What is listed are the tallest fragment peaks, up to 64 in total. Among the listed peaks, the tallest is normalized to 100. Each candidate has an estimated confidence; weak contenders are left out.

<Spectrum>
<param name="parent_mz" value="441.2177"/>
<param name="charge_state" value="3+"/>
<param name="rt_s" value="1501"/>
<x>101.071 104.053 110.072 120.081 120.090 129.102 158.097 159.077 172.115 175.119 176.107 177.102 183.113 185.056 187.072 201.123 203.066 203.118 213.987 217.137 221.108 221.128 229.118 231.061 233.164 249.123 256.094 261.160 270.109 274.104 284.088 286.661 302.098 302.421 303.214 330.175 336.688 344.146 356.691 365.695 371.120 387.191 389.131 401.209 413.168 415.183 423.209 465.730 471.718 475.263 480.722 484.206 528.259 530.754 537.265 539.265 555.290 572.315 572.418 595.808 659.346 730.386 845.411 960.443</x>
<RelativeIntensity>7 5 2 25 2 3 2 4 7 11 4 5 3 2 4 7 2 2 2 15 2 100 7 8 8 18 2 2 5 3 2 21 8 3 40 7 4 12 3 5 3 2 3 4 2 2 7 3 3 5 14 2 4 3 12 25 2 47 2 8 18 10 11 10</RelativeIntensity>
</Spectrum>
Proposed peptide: TFLDDASPGDKR
Chance of being right: 99%
Mods: none
Elemental formula: C56H88N16O21
Theoretical neutral mass: 1320.6310 Da
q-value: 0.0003
Species: Homo sapiens
Measured neutral mass: 1320.631 Da
Order not shown by the fragments: T1-F2, G9-D10
Explained peaks:
imm F	120.081
internal AS	159.077
y1	175.119
internal DA	187.072
internal LD-CO	201.123
internal DD-CO	203.066
a2	221.128
internal LD	229.118
internal DD	231.061
internal FL-CO	233.164
b2	249.123
internal DAS-H2O	256.094
internal FL	261.160
internal PGD	270.109
internal DAS	274.104
y5^2	286.661
internal DDA	302.098
y2	303.214
y6^2	330.175
internal LDD	344.146
y7-H2O^2	356.691
y7^2	365.695
internal DDAS	389.131
y3-NH3	401.209
internal LDDA	415.183
y8^2	423.209
y9-H2O^2	471.718
y4	475.263
y9^2	480.722
y10-H2O^2	528.259
y10^2	537.265
y5-NH3	555.290
y5	572.315
y6	659.346
y7	730.386
y8	845.411
y9	960.443

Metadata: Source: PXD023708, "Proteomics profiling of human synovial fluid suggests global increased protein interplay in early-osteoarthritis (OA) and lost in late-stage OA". The specimen is from Homo sapiens. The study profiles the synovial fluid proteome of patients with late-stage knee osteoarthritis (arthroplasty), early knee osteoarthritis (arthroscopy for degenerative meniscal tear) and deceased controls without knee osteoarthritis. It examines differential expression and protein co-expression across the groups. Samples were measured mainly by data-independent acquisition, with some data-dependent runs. Experimental condition: material: synovial fluid; clinical group: knee osteoarthritis. Protease for the digest: trypsin. Instrument: Q Exactive HF-X (fragmentation by HCD).